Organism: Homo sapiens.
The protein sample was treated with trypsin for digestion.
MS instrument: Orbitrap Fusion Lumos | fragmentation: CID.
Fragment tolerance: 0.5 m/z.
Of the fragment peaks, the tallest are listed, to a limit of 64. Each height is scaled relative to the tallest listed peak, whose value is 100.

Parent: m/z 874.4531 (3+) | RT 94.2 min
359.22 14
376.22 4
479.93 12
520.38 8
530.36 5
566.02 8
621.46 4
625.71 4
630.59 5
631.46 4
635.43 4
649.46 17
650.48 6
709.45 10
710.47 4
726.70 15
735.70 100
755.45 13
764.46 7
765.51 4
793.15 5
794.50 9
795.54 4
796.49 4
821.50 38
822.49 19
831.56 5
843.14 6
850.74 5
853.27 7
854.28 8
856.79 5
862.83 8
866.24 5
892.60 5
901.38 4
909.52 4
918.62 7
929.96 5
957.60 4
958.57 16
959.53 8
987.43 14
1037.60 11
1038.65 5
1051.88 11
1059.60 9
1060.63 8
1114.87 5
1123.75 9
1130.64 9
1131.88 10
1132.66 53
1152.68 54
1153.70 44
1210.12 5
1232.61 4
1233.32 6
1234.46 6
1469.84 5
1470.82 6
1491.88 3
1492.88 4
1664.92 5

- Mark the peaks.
  735.70 -> y12²⁺, 1152.68 -> b9, 1153.70 -> b9 13C, 821.50 -> y6, 822.49 -> y6 13C, 649.46 -> y4, 958.57 -> y7, 726.70 -> y12-H2O²⁺, 987.43 -> b17²⁺, 359.22 -> b1, 755.45 -> y20³⁺, 479.93 -> y7²⁺, 1051.88 -> b18²⁺, 1037.60 -> b8, 1131.88 -> y20²⁺, 709.45 -> b5, 1123.75 -> b20²⁺, 1059.60 -> y8, 1130.64 -> y9, 520.38 -> y3, 959.53 -> y7 13C, 566.02 -> y9²⁺ or y14-H2O³⁺, 1060.63 -> y8 13C, 764.46 -> y5, 650.48 -> y4 13C, 1470.82 -> y12 13C, 1038.65 -> b8 13C, 1469.84 -> y12, 793.15 -> y13²⁺, 630.59 -> y10²⁺, 530.36 -> y8²⁺, 909.52 -> b7, 1492.88 -> b12 13C, 621.46 -> y10-H2O²⁺, 710.47 -> b5 13C, 376.22 -> y1, 765.51 -> y5 13C, 1491.88 -> b12

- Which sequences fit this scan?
  * [TMT6plex]-EPGPVSLQDPLEATHGDEGSK[TMT6plex], secure, 99%

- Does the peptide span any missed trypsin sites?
  Zero missed sites.

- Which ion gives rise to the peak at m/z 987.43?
  m/z 987.43: b17²⁺, the first 17 residues (EPGPVSLQDPLEATHGD), charge 2+.

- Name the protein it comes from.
  Isoform 6 of Spermatogenesis-associated protein 13 (SPATA13, Q96N96-6), residues 512 to 532.

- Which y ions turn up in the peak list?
  y1, y3, y4, y5, y6, y7, y8, y9, y10, y12, y13 and y20.